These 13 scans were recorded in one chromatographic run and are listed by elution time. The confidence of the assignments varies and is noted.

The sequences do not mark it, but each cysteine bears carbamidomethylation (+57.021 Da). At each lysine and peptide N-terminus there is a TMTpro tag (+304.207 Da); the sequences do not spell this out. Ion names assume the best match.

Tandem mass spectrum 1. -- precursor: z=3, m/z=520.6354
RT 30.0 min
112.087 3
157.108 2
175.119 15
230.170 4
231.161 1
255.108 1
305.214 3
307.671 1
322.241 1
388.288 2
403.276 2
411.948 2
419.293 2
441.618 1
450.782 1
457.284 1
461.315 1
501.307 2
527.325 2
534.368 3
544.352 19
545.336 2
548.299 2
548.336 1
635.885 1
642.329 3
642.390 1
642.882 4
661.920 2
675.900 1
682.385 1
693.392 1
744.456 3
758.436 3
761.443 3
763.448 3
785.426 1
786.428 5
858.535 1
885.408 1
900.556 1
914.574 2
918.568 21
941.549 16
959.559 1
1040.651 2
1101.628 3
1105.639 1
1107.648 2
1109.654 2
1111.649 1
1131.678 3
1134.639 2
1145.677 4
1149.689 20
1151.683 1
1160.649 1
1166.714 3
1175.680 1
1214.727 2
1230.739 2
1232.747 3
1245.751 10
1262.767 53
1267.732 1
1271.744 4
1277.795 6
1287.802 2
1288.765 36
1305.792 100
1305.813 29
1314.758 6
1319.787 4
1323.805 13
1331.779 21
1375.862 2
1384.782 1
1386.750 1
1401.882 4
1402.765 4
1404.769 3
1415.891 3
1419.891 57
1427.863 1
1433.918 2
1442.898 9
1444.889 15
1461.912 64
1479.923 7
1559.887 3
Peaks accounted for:
| m/z | ion |
|---|---|
| 175.119 | y1+ +R |
| 918.568 | y5+ |
| 461.315 | b1+ +R |
| 231.161 | b1++ |
| 642.329 | b2+ +T[Phospho] |
| 635.885 | b5++ +PVK |
| 693.392 | b6++ +D |
| 157.108 | y1-H2O+ |
| 900.556 | y5-H2O+ |
| 450.782 | y5-H2O++ |
| 501.307 | y6-H3PO4++ |
| 544.352 | b2-H3PO4+ |
| 1287.802 | b6-H3PO4+ |
| 1559.887 | p+ |
| 112.087 | imm. R-NH3 |
| 305.214 | tag ion |
Assignment: RT[Phospho]PVKDR - 0.90

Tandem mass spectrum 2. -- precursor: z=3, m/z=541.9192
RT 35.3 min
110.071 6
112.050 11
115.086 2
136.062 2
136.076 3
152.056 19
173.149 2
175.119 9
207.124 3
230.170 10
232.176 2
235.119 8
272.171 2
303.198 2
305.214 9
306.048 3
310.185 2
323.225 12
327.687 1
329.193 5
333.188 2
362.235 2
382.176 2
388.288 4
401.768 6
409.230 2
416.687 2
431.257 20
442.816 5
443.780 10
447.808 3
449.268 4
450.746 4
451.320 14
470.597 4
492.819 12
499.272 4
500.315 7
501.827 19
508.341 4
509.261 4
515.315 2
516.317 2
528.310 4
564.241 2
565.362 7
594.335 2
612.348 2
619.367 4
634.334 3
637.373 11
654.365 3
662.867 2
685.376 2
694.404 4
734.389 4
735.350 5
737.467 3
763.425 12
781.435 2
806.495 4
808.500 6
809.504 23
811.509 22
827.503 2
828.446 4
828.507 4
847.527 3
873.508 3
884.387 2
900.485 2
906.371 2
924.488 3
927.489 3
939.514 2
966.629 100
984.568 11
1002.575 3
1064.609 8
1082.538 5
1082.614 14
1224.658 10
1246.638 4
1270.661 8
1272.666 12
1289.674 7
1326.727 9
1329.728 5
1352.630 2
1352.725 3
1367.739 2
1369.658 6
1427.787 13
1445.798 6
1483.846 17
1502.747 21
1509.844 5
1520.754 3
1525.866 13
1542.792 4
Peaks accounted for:
| m/z | ion |
|---|---|
| 451.320 | y1+ +K |
| 508.341 | y2+ +G |
| 565.362 | y3+ +G |
| 694.404 | y4+ +E |
| 362.235 | b1+ +G |
| 382.176 | b4++ +S[Phospho]PH |
| 763.425 | y5-H3PO4+ |
| 900.485 | y6-H3PO4+ |
| 450.746 | y6-H3PO4++ |
| 499.272 | y7-H3PO4++ |
| 431.257 | b2-H3PO4+ |
| 528.310 | b3-H3PO4+ |
| 333.188 | b4-H3PO4++ |
| 416.687 | b5-H3PO4++ |
| 509.261 | p-H3PO4+++ |
| 110.071 | imm. H |
| 305.214 | tag ion |
Assignment: GS[Phospho]PHS[Phospho]EGGK - 0.90

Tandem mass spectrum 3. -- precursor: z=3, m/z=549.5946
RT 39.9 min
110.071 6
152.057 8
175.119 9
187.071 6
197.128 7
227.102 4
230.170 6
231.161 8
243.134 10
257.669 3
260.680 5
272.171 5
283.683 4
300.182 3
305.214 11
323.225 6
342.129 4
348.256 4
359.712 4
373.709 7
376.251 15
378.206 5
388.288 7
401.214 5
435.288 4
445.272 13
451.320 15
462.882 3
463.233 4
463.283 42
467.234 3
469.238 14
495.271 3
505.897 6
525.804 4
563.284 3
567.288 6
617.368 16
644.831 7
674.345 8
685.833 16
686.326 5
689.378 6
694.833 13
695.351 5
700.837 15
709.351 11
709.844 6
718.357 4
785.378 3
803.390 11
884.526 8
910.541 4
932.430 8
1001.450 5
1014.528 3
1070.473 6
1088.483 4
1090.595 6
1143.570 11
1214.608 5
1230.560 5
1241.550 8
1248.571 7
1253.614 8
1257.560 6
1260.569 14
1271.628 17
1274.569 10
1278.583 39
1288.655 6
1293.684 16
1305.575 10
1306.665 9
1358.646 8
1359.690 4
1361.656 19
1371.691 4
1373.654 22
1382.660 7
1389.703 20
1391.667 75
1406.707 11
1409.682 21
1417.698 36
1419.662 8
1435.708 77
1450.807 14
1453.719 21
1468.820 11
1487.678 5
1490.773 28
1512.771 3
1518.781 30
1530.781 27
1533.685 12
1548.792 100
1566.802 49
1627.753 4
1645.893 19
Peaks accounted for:
| m/z | ion |
|---|---|
| 674.345 | y6+ |
| 803.390 | y7+ +E |
| 932.430 | y8+ +E |
| 231.161 | b1++ +R |
| 243.134 | y2-H2O+ |
| 785.378 | y7-H2O+ |
| 1001.450 | y9-H3PO4+ |
| 1088.483 | y10-H3PO4+ |
| 617.368 | b3-H3PO4+ |
| 373.709 | b4-H3PO4++ |
| 1241.550 | b7-NH3+ |
| 1288.655 | b9-H3PO4+ |
| 644.831 | b9-H3PO4++ |
| 1417.698 | b10-H3PO4+ |
| 709.351 | b10-H3PO4++ |
| 305.214 | tag ion |
Assignment: RSS[Phospho]EEREAGEI - 0.55; else RS[Phospho]SEEREAGEI - 0.35

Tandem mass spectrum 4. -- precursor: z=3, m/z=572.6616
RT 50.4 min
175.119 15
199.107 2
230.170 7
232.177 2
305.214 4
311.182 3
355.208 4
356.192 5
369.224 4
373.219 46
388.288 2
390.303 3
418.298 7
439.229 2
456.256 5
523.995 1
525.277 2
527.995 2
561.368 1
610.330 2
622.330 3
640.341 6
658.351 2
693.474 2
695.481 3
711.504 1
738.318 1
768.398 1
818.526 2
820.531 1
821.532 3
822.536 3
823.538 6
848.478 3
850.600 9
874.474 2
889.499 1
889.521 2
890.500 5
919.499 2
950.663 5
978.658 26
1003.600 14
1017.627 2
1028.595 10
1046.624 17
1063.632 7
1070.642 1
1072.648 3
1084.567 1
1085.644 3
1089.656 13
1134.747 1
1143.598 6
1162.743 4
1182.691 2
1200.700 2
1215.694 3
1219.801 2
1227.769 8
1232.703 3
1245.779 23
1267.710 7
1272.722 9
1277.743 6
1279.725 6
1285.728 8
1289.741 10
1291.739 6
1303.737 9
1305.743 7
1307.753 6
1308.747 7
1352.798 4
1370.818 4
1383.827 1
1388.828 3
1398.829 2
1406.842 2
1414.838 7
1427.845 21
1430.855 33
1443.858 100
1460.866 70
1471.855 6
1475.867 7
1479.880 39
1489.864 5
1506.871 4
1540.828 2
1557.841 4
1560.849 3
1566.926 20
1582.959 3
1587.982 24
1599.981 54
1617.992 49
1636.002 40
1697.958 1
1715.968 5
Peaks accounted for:
| m/z | ion |
|---|---|
| 175.119 | y1+ +R |
| 373.219 | y3+ +PT |
| 738.318 | y6+ +PST[Phospho] |
| 418.298 | b1+ +L |
| 850.600 | b2+ +K |
| 978.658 | b3+ +Q |
| 1162.743 | b5+ +PS |
| 355.208 | y3-H2O+ |
| 356.192 | y3-NH3+ |
| 456.256 | y4-H3PO4+ |
| 640.341 | y6-H3PO4+ |
| 768.398 | y7-H3PO4+ |
| 1200.700 | y8-H3PO4+ |
| 1245.779 | b6-H3PO4+ |
| 390.303 | a1+ |
| 950.663 | a3+ |
| 1134.747 | a5+ |
| 1715.968 | p+ |
| 305.214 | tag ion |
Assignment: LKQPST[Phospho]PTR - 0.99

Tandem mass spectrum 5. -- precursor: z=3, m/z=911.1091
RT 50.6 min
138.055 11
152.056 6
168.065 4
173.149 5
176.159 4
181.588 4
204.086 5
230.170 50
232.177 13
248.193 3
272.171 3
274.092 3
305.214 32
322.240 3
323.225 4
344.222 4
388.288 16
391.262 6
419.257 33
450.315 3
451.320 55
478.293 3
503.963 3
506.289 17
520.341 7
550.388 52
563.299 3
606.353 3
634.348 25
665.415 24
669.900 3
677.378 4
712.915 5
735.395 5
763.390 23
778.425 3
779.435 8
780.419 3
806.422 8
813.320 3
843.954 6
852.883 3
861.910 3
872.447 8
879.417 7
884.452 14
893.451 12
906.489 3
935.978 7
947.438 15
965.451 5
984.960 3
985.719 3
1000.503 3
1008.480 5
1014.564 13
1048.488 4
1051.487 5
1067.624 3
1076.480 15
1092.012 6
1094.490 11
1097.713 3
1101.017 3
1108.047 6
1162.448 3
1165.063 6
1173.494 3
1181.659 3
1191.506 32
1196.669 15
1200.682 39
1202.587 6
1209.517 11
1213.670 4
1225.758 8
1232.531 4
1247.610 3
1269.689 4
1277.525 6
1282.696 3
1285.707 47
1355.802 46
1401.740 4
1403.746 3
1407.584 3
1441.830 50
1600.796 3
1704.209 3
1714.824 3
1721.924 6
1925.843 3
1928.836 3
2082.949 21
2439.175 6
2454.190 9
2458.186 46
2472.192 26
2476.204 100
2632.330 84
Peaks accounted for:
| m/z | ion |
|---|---|
| 451.320 | y1+ +K |
| 550.388 | y2+ +V |
| 665.415 | y3+ +D |
| 1097.713 | y4+ +K |
| 1355.802 | y6+ +EE |
| 984.960 | y11++ |
| 419.257 | b1+ +N |
| 506.289 | b2+ +S |
| 634.348 | b3+ +Q |
| 763.390 | b4+ +E |
| 965.451 | b6+ +DS |
| 1094.490 | b7+ +E |
| 1209.517 | b8+ +D |
| 712.915 | y7-H3PO4++ |
| 935.978 | y11-H3PO4++ |
| 1000.503 | y12-H3PO4++ |
| 1108.047 | y14-H3PO4++ |
| 947.438 | b6-H2O+ |
| 1076.480 | b7-H2O+ |
| 1191.506 | b8-H2O+ |
| 1407.584 | b10-H3PO4+ |
| 1092.012 | b14-H3PO4++ |
| 391.262 | a1+ |
| 478.293 | a2+ |
| 606.353 | a3+ |
| 735.395 | a4+ |
| 677.378 | internal-EKD |
| 806.422 | internal-EEKD |
| 305.214 | tag ion |
Assignment: NSQEDSEDS[Phospho]EEKDVK - 0.90; else NSQEDS[Phospho]EDSEEKDVK - 0.10

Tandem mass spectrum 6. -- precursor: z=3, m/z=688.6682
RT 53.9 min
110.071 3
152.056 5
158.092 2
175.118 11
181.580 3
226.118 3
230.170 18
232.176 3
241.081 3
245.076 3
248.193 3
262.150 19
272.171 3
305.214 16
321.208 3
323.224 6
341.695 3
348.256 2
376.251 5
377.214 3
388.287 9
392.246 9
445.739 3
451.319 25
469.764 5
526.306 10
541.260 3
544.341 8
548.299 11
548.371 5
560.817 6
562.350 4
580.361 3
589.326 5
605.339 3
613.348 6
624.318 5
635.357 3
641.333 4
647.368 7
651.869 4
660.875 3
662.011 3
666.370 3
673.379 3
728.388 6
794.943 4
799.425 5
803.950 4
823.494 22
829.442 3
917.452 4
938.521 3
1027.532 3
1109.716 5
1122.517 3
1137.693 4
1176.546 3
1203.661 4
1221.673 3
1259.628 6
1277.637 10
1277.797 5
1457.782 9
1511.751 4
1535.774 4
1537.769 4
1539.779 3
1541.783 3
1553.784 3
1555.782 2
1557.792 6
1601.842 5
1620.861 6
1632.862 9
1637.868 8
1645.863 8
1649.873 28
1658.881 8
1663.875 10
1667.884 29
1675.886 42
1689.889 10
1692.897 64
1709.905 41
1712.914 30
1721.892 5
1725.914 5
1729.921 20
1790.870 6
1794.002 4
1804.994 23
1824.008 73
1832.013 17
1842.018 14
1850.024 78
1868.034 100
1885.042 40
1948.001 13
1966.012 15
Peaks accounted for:
| m/z | ion |
|---|---|
| 175.118 | y1+ +R |
| 262.150 | y2+ +S |
| 823.494 | y4+ +KE |
| 938.521 | y5+ +D |
| 469.764 | y5++ |
| 526.306 | y6++ +I |
| 392.246 | b1+ +S |
| 158.092 | y1-NH3+ |
| 560.817 | y7-H3PO4++ |
| 1221.673 | y8-H3PO4+ |
| 660.875 | y9-H3PO4++ |
| 548.299 | b3-H3PO4+ |
| 647.368 | b4-H3PO4+ |
| 305.214 | tag ion |
Assignment: SS[Phospho]SVTS[Phospho]IDKESR - 0.40; else SSS[Phospho]VTS[Phospho]IDKESR - 0.40; else something else - 0.20

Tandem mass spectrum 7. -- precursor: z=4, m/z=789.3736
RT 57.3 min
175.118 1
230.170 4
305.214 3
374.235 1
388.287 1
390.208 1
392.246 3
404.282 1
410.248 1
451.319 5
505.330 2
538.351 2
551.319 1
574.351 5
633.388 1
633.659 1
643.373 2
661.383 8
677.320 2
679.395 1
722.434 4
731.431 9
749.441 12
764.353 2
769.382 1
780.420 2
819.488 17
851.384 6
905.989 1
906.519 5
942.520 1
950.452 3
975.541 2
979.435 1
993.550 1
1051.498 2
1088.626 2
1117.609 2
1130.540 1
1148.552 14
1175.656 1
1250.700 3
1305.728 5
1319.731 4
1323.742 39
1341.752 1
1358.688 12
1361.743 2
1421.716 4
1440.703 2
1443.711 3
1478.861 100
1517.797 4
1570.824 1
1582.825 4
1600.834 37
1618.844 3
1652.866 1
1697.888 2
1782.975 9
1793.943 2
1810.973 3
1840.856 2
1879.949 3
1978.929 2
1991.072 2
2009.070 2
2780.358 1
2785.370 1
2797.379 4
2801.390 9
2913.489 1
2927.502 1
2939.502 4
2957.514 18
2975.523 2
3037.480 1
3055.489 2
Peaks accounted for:
| m/z | ion |
|---|---|
| 175.118 | y1+ +R |
| 390.208 | y3+ +NT |
| 677.320 | y6+ +SAE |
| 764.353 | y7+ +S |
| 851.384 | y8+ +S |
| 950.452 | y9+ +V |
| 1051.498 | y10+ +T |
| 1148.552 | y11+ +P |
| 1358.688 | y13+ +PL |
| 1361.743 | b9+ |
| 1130.540 | y11-H2O+ |
| 1517.797 | b11-H3PO4+ |
| 305.214 | tag ion |
Assignment: LREQGTESRSS[Phospho]T[Phospho]PLPTVSSSAENTR - 0.40; else LREQGTESRS[Phospho]ST[Phospho]PLPTVSSSAENTR - 0.40; else something else - 0.20

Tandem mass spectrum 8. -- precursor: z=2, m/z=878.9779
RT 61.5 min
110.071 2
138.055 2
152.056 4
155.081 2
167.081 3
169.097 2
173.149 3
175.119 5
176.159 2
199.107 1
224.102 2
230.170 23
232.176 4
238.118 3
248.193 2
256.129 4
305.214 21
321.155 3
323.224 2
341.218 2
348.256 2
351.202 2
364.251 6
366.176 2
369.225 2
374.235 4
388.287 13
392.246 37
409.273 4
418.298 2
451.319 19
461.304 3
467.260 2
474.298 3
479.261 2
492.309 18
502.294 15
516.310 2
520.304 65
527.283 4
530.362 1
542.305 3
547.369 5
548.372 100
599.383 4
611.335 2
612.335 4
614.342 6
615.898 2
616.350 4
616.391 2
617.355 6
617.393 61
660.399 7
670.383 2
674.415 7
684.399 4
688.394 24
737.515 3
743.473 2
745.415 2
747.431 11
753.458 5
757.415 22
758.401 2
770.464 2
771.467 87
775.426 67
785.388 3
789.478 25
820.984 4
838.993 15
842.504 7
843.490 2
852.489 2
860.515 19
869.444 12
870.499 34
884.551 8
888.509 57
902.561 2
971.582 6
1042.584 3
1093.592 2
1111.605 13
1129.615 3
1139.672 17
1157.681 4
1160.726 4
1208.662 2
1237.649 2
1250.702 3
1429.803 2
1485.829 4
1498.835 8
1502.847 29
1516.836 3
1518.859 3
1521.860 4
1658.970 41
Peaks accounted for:
| m/z | ion |
|---|---|
| 451.319 | y1+ +K |
| 548.372 | y2+ +P |
| 869.444 | y5+ +PGS[Phospho] |
| 1237.649 | y9+ |
| 392.246 | b1+ +S |
| 520.304 | b2+ +Q |
| 617.355 | b3+ +P |
| 688.394 | b4+ +A |
| 775.426 | b5+ +S |
| 888.509 | b6+ +I |
| 1042.584 | b8+ +PG |
| 530.362 | y2-H2O+ |
| 617.393 | y3-H3PO4+ |
| 674.415 | y4-H3PO4+ |
| 771.467 | y5-H3PO4+ |
| 884.551 | y6-H3PO4+ |
| 971.582 | y7-H3PO4+ |
| 1139.672 | y9-H3PO4+ |
| 502.294 | b2-H2O+ |
| 670.383 | b4-H2O+ |
| 757.415 | b5-H2O+ |
| 758.401 | b5-NH3+ |
| 870.499 | b6-H2O+ |
| 1111.605 | b9-H3PO4+ |
| 1208.662 | b10-H3PO4+ |
| 364.251 | a1+ |
| 492.309 | a2+ |
| 660.399 | a4+ |
| 747.431 | a5+ |
| 860.515 | a6+ |
| 155.081 | internal-PG |
| 169.097 | internal-PA |
| 238.118 | internal-PAS-H2O |
| 256.129 | internal-PAS |
| 305.214 | tag ion |
Assignment: SQPASIPGS[Phospho]PK - 0.99

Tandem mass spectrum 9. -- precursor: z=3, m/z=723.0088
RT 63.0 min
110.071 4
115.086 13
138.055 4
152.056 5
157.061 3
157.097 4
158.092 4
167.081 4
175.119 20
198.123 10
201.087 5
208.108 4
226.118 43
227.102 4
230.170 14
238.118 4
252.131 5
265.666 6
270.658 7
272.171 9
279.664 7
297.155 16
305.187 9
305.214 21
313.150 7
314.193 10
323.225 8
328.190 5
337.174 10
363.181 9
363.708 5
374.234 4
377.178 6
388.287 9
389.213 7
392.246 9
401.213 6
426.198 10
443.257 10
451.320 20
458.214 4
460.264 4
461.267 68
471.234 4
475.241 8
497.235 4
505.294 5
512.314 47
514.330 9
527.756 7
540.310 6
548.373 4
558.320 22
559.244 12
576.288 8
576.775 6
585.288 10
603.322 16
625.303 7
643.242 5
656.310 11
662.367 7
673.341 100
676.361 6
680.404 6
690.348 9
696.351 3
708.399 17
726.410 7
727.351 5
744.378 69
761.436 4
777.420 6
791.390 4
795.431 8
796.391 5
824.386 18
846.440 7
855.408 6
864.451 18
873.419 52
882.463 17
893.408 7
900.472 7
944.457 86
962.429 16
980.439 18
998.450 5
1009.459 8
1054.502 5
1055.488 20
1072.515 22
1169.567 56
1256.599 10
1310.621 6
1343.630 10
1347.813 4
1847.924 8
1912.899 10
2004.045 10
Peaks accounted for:
| m/z | ion |
|---|---|
| 175.119 | y1+ +R |
| 475.241 | y4+ +GGW |
| 576.288 | y5+ +T |
| 673.341 | y6+ +P |
| 337.174 | y6++ |
| 744.378 | y7+ +A |
| 873.419 | y8+ +E |
| 944.457 | y9+ +A |
| 1072.515 | y10+ +Q |
| 1169.567 | y11+ +P |
| 585.288 | y11++ |
| 1256.599 | y12+ +S |
| 1343.630 | y13+ +S |
| 392.246 | b1+ +S |
| 559.244 | b2+ +S[Phospho] |
| 824.386 | b5+ +PPA |
| 998.450 | b7+ +SS |
| 158.092 | y1-NH3+ |
| 458.214 | y4-NH3+ |
| 727.351 | y7-NH3+ |
| 855.408 | y8-H2O+ |
| 1054.502 | y10-H2O+ |
| 1055.488 | y10-NH3+ |
| 527.756 | y10-H2O++ |
| 576.775 | y11-NH3++ |
| 461.267 | b2-H3PO4+ |
| 558.320 | b3-H3PO4+ |
| 726.410 | b5-H3PO4+ |
| 893.408 | b6-H2O+ |
| 900.472 | b7-H3PO4+ |
| 980.439 | b7-H2O+ |
| 796.391 | a5+ |
| 690.348 | p-H3PO4+++ |
| 198.123 | internal-PQ-CO |
| 201.087 | internal-AE |
| 226.118 | internal-PQ |
| 297.155 | internal-PQA |
| 313.150 | internal-SPQ |
| 426.198 | internal-PQAE |
| 497.235 | internal-PQAEA |
| 305.214 | tag ion |
Assignment: SS[Phospho]PPASSPQAEAPTGGWR - 0.98

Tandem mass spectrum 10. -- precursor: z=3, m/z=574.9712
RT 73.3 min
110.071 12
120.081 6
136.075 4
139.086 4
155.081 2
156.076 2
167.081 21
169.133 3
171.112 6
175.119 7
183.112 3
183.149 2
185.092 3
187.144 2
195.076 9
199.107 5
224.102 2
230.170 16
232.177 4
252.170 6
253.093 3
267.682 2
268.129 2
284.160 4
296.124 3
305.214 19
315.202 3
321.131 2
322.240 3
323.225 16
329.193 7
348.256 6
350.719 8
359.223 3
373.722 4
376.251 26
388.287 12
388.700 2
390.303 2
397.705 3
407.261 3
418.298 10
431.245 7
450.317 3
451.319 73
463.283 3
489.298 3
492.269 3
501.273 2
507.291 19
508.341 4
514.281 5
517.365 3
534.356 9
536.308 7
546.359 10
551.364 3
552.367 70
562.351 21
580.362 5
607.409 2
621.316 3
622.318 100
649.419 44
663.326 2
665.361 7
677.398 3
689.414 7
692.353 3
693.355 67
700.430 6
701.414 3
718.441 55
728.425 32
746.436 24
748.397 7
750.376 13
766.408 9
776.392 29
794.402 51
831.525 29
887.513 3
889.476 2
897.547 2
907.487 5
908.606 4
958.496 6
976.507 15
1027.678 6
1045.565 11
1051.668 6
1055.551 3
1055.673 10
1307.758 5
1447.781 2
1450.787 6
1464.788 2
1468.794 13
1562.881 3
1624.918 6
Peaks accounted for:
| m/z | ion |
|---|---|
| 451.319 | y1+ +K |
| 552.367 | y2+ +T |
| 649.419 | y3+ +P |
| 376.251 | b1+ +A |
| 507.291 | b2+ +M |
| 622.318 | b3+ +D |
| 693.355 | b4+ +A |
| 794.402 | b5+ +T |
| 907.487 | b6+ +L |
| 534.356 | y2-H2O+ |
| 267.682 | y2-H2O++ |
| 718.441 | y4-H3PO4+ |
| 831.525 | y5-H3PO4+ |
| 776.392 | b5-H2O+ |
| 889.476 | b6-H2O+ |
| 976.507 | b7-H3PO4+ |
| 348.256 | a1+ |
| 665.361 | a4+ |
| 766.408 | a5+ |
| 171.112 | internal-PT-CO |
| 199.107 | internal-PT |
| 305.214 | tag ion |
Assignment: AMDATLS[Phospho]PTK - 0.99

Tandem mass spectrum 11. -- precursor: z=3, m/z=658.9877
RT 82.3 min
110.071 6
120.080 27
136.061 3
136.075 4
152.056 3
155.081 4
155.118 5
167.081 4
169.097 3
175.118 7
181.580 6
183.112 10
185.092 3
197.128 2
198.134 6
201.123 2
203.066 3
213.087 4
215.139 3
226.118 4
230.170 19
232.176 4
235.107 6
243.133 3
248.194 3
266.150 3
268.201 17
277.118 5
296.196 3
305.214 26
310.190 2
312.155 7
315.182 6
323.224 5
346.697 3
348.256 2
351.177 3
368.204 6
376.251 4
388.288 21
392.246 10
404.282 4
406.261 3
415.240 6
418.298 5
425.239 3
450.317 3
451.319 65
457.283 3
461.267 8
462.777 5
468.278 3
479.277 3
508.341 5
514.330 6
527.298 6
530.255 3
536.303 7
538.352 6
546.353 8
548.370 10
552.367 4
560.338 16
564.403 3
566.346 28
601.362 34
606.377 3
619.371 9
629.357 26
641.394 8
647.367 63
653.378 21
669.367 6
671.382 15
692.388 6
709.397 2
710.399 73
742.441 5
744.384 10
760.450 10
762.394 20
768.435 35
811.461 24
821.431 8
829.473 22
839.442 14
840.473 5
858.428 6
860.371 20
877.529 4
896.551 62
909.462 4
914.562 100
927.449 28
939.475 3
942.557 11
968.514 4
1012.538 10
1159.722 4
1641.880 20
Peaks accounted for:
| m/z | ion |
|---|---|
| 671.382 | y7+ |
| 768.435 | y8+ +P |
| 968.514 | y10+ +EA |
| 392.246 | b1+ +S |
| 479.277 | b2+ +S |
| 860.371 | b5+ +VS[Phospho]D |
| 653.378 | y7-H2O+ |
| 461.267 | b2-H2O+ |
| 560.338 | b3-H2O+ |
| 647.367 | b4-H3PO4+ |
| 762.394 | b5-H3PO4+ |
| 909.462 | b6-H3PO4+ |
| 226.118 | internal-APG |
| 368.204 | internal-PGGR |
| 120.080 | imm. F |
| 305.214 | tag ion |
Assignment: SSVS[Phospho]DFEAPGGRPSVV - 0.80; else SS[Phospho]VSDFEAPGGRPSVV - 0.10

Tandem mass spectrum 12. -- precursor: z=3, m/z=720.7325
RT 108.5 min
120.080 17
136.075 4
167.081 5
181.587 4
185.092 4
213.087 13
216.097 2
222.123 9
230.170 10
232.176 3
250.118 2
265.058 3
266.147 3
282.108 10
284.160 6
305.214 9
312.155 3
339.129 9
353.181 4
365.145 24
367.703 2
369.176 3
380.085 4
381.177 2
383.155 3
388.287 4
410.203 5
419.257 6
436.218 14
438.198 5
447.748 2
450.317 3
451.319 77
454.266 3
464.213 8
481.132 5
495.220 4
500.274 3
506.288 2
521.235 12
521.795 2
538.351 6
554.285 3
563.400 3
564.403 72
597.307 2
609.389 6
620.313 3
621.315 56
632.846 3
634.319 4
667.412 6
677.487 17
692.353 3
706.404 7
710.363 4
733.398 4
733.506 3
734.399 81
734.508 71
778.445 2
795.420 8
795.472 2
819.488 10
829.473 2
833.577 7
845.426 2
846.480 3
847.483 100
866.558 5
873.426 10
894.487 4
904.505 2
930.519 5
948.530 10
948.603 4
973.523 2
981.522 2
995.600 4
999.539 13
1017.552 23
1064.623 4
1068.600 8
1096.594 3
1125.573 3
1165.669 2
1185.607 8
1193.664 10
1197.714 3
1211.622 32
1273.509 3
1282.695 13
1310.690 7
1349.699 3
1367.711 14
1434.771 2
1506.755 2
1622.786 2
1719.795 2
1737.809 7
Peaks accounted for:
| m/z | ion |
|---|---|
| 451.319 | y1+ +K |
| 564.403 | y2+ +L |
| 677.487 | y3+ +L |
| 734.508 | y4+ +G |
| 833.577 | y5+ +V |
| 948.603 | y6+ +D |
| 419.257 | b1+ +N |
| 506.288 | b2+ +S |
| 621.315 | b3+ +D |
| 734.399 | b4+ +L |
| 847.483 | b5+ +L |
| 948.530 | b6+ +T |
| 829.473 | b5-H2O+ |
| 930.519 | b6-H2O+ |
| 1017.552 | b7-H3PO4+ |
| 706.404 | a4+ |
| 819.488 | a5+ |
| 185.092 | internal-PD-CO |
| 213.087 | internal-PD |
| 265.058 | internal-S[Phospho]P |
| 312.155 | internal-PDV |
| 369.176 | internal-PDVG |
| 380.085 | internal-S[Phospho]PD |
| 481.132 | internal-TS[Phospho]PD |
| 495.220 | internal-LLTS[Phospho] |
| 305.214 | tag ion |
Assignment: NSDLLTS[Phospho]PDVGLLK - 0.98

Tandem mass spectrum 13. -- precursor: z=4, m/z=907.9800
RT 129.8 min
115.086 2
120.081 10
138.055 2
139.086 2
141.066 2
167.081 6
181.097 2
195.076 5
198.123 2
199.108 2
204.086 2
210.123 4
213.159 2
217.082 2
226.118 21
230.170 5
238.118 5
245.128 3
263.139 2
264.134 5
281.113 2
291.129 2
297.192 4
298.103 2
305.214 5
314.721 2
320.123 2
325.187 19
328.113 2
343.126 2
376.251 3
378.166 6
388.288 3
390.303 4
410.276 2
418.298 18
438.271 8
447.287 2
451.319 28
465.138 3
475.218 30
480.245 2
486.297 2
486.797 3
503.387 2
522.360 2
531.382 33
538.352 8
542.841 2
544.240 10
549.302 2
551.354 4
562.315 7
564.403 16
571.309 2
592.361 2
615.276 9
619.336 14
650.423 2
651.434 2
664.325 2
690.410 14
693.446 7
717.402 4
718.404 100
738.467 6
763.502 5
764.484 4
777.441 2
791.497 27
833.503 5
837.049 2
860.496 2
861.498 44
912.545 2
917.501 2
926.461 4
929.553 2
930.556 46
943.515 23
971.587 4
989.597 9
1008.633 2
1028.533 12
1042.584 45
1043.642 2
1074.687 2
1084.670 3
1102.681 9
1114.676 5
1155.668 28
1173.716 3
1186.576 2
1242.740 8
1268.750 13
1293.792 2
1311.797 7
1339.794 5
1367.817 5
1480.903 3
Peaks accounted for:
| m/z | ion |
|---|---|
| 451.319 | y1+ +K |
| 564.403 | y2+ +L |
| 693.446 | y3+ +E |
| 764.484 | y4+ +A |
| 1028.533 | y6+ +PS[Phospho] |
| 571.309 | y7++ +L |
| 376.251 | b1+ +A |
| 447.287 | b2+ +A |
| 562.315 | b3+ +D |
| 619.336 | b4+ +G |
| 718.404 | b5+ +V |
| 943.515 | b7+ +PQ |
| 1042.584 | b8+ +V |
| 1155.668 | b9+ +I |
| 1268.750 | b10+ +I |
| 1367.817 | b11+ +V |
| 1480.903 | b12+ +L |
| 833.503 | y5-H3PO4+ |
| 930.556 | y6-H3PO4+ |
| 1043.642 | y7-H3PO4+ |
| 1114.676 | y8-H3PO4+ |
| 717.402 | y11-H3PO4++ |
| 690.410 | a5+ |
| 198.123 | internal-PQ-CO |
| 213.159 | internal-VI |
| 217.082 | internal-TD |
| 226.118 | internal-PQ |
| 320.123 | internal-DGF |
| 325.187 | internal-VPQ |
| 438.271 | internal-PQVI |
| 465.138 | internal-PS[Phospho]AE |
| 551.354 | internal-PQVII |
| 650.423 | internal-PQVIIV |
| 120.081 | imm. F |
| 305.214 | tag ion |
Assignment: AADGVPQVIIVLTDGQSEDGFALPS[Phospho]AELK - 0.99

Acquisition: This sample is of Mus musculus origin. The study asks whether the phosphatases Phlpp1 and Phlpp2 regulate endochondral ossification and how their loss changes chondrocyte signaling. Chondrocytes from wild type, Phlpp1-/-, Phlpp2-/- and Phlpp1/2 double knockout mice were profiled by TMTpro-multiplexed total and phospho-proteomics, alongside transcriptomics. Conditions of this sample: material: chondrocytes; extract: phosphopeptide enriched (Fe-NTA); fraction: 11. Proteins were cut into peptides with trypsin. Instrument: Orbitrap Fusion Lumos.